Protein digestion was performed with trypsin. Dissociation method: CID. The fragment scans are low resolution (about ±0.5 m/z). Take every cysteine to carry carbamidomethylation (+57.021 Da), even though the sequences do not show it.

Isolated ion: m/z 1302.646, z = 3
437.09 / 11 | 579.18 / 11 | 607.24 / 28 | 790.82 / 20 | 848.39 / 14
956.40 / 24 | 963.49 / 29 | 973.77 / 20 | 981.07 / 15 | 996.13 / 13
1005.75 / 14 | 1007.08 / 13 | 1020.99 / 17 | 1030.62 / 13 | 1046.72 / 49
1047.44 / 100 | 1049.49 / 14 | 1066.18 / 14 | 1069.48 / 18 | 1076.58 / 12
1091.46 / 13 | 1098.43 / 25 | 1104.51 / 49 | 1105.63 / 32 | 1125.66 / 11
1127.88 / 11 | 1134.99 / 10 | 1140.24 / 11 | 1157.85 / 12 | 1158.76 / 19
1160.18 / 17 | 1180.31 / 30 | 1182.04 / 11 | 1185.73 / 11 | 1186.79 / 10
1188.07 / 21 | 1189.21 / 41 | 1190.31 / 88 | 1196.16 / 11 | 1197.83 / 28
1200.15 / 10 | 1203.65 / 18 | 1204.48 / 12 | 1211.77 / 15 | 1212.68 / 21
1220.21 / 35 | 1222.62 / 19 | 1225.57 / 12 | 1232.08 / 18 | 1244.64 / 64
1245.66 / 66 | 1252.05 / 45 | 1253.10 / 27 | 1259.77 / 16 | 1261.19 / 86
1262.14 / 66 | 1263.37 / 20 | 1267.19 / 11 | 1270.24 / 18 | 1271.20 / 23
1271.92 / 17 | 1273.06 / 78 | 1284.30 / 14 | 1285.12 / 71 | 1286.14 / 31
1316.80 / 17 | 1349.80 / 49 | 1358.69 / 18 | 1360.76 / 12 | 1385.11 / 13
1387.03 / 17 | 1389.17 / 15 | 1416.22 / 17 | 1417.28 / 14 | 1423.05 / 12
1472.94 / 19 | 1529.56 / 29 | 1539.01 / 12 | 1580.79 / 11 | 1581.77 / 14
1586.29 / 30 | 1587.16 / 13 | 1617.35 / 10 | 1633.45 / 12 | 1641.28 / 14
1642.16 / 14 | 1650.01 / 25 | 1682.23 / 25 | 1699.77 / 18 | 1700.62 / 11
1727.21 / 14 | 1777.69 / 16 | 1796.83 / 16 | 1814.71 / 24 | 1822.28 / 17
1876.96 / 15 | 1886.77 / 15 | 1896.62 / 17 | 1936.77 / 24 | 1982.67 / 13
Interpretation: [Gln->pyro-Glu]-QILVGIQDLLDQPNPADPAQTDGYHLFIQDPAEYK (90%)
PTMs: cyclisation to pyroglutamate on the N-terminus
Monoisotopic mass: 3904.9159 Da
Explained intensity: 25%
Fragment annotation: y11 1360.76; y13 1580.79; y13^2+ 790.82; y14^2+ 848.39; y15 1796.83; y18^2+ 1047.44; y19^2+ 1104.51; y20^2+ 1140.24; y22^2+ 1245.66; y28^2+ 1586.29; y32^3+ 1190.31; b4 437.09; b10 1076.58; y23-H2O^2+ 1285.12; y5 or b6 607.24; y8 or b9 963.49; b30-H2O^2+ or y29-H2O^2+ 1641.28